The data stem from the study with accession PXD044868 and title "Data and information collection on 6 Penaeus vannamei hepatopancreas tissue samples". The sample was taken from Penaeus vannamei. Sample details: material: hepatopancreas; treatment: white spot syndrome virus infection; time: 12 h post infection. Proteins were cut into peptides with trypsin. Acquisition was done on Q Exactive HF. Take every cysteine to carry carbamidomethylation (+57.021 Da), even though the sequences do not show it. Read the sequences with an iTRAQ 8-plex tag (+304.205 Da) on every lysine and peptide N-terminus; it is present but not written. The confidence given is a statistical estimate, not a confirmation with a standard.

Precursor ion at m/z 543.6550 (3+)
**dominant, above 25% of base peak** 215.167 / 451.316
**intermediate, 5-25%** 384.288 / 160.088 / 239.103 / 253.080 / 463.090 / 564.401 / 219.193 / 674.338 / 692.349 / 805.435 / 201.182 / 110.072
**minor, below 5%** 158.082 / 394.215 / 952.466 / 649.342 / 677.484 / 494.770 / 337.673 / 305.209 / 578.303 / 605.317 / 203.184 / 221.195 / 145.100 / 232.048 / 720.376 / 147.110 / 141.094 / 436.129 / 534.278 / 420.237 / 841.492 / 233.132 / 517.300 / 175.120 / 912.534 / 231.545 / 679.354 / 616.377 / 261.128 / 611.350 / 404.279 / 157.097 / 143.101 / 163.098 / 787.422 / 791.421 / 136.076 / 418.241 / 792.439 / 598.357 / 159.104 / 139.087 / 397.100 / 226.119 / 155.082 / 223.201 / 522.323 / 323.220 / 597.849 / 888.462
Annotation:
y1 +K 451.316
y2 +I 564.401
y3 +L 677.484
b1 +D 420.237
b2 +N 534.278
b3 +A 605.317
b4 +S 692.349
b5 +L 805.435
b6 +M[Oxidation] 952.466
b4-H2O 674.338
b5-H2O 787.422
parent-CH4SO+++ 522.323
tag ion 305.209
Leading candidate: DNASLM[Oxidation]LIK
Match probability: 0.99
Modifications: oxidation on M6 | Molecular formula: C57[13C]14H125N17[15N]2O21S | Error: +0.2 ppm | Bond coverage: 8 of 8 | Source protein: Annexin (C7M84_020853, A0A3R7QA34) | Protein positions: 121-129 | Protein's organism: Penaeus vannamei